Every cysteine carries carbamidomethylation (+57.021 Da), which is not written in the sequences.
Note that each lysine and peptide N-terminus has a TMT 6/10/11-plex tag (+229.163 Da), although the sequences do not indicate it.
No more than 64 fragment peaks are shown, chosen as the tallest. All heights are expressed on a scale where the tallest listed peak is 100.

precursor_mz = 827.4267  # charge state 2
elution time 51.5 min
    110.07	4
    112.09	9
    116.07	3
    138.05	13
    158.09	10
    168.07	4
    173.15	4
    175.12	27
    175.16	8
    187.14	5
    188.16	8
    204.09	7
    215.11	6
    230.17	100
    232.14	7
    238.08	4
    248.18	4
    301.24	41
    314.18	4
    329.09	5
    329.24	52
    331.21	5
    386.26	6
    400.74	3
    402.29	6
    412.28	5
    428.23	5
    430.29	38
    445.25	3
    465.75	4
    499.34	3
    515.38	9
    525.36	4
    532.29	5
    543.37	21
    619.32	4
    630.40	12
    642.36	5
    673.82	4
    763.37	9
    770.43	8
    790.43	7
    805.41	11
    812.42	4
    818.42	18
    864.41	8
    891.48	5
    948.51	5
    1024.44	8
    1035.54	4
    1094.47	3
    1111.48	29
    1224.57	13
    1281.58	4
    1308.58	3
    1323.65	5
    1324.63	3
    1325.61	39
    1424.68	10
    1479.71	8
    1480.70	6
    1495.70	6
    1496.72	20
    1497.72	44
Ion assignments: y1 at 175.12; y2 at 232.14; y3 at 331.21; y4 at 445.25; y5 at 532.29; y6 at 619.32; y8 at 763.37; y9 at 864.41; y10 at 1024.44; y11 at 1111.48; y12 at 1224.57; y13 at 1325.61; b1 at 329.24; b2 at 430.29; b3 at 543.37; b4 at 630.40; b5 at 790.43; b6 at 891.48; b7 at 948.51; b8 at 1035.54; y1-NH3 at 158.09; y2-NH3 at 215.11; y3-NH3 at 314.18; y4-NH3 at 428.23; y13-NH3 at 1308.58; b2-H2O at 412.28; b3-H2O at 525.36; a1 at 301.24; a2 at 402.29; a3 at 515.38; precursor-H2O++ at 818.42; imm(R-NH3) at 112.09; tag ion at 230.17
Assignment: VTISCTGSSSNVGR
Assignment confidence: almost certain
Modified residues: only the fixed ones
Chemical formula: C63[13C]4H117N20[15N]O25S
Theoretical neutral mass: 1652.8355 Da
Precursor mass error: +2.0 ppm
Share of listed intensity explained: 70%
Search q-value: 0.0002
Observed mass: 1652.839 Da

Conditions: The sample was taken from Canis lupus. Sample details: material: serum. Protease: trypsin. Spectra were acquired on Q Exactive.